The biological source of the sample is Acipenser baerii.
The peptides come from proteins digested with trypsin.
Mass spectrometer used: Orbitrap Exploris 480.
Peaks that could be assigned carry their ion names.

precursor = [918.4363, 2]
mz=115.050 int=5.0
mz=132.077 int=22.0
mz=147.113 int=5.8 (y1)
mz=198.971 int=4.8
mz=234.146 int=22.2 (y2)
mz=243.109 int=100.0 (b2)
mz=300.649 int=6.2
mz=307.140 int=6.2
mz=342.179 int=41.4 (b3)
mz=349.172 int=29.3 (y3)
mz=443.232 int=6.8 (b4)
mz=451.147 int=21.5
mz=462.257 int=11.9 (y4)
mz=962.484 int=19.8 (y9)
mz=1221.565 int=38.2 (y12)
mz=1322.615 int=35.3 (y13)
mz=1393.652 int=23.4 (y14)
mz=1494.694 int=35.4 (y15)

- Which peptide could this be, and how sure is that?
  NQVTATGSDGSEQVIN(+0.98)SK (0.99)

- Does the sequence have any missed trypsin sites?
  Count: 0.

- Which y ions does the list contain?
  y1, y2, y3, y4, y9, y12, y13, y14 and y15.

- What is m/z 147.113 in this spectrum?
  The peak at m/z 147.113 belongs to y1, i.e. the last residue (K), charge 1+.

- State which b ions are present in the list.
  b2, b3 and b4.